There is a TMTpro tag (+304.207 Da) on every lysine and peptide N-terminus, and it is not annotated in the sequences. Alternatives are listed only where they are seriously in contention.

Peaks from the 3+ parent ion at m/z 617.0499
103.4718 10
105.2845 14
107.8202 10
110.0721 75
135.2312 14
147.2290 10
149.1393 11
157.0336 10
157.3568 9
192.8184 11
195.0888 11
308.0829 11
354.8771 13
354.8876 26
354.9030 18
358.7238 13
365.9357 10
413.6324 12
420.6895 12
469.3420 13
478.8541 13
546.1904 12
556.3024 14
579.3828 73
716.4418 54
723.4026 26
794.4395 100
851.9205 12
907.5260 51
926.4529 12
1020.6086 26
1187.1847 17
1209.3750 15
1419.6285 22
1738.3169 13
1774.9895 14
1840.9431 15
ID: AFAEALLLHGAK (confidence 99%)
Mods: only the fixed ones | Theoretical neutral mass: 1848.1118 Da | Mass error: +8.7 ppm | Backbone bonds with an ion: 6 of 11 | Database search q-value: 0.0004 | Source protein: 15-hydroxyprostaglandin dehydrogenase [NAD(+)] (Hpgd, Q8VCC1) | Position in protein: 20-31 | Protein's organism: Mus musculus | Neutral mass: 1848.128 Da
Peak labels: 794.44: b5 | 110.07: immonium H | 579.38: y3 | 716.44: y4 | 907.53: b6 | 723.40: b4 | 1020.61: b7 | 358.72: y4^2+ | 195.09: internal-HG

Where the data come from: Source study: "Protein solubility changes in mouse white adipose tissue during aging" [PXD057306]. Sample species: Mus musculus. The sample: run type: fraction series; material: white adipose tissue; fraction: basic pH reverse phase fraction 12. The enzyme used for digestion was trypsin. The instrument in this experiment was Q Exactive HF; ions were fragmented by HCD.